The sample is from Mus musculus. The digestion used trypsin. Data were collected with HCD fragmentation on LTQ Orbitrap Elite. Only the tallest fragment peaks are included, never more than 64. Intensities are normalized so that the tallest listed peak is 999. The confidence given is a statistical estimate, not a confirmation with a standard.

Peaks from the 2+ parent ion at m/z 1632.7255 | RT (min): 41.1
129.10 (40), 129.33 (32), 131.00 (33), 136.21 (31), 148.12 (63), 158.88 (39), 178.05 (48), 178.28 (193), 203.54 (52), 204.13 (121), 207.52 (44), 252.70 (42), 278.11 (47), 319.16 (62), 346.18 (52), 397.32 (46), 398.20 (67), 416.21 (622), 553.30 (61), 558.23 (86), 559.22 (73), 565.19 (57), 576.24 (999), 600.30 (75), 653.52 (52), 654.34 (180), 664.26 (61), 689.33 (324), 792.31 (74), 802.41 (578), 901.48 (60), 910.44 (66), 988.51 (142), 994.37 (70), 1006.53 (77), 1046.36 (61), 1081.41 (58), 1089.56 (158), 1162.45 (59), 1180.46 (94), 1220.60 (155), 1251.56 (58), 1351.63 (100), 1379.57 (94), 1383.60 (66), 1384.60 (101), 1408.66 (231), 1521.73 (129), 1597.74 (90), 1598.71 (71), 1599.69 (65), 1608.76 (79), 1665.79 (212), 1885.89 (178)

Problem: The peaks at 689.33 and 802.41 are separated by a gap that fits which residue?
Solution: Gap: 113.08 | Match: leucine or isoleucine (L/I) | Residue mass: 113.08

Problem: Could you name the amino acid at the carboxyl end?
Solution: It is lysine (K).

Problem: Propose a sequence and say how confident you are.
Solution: NYDGDVQSDSVAQGYGSLGMMTSVLIC[+57.0215]PDGK - near certain

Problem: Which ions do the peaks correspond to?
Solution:
129.10,y1-H2O
204.13,y2
278.11,b2
319.16,y3
398.20,y4-H2O
416.21,y4
558.23,y5-H2O
559.22,y5-NH3
565.19,b5
576.24,y5
664.26,b6
689.33,y6
792.31,b7
802.41,y7
901.48,y8
988.51,y9
994.37,b9
1081.41,b10
1089.56,y10
1162.45,b11-H2O
1180.46,b11
1220.60,y11
1351.63,y12
1379.57,b13
1408.66,y13
1521.73,y14
1608.76,y15
1665.79,y16
1885.89,y18

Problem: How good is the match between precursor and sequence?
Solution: The m/z calculates to 1632.7283, so the error is -1.7 ppm.

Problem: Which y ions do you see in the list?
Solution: y2, y3, y4, y5, y6, y7, y8, y9, y10, y11, y12, y13, y14, y15, y16 and y18.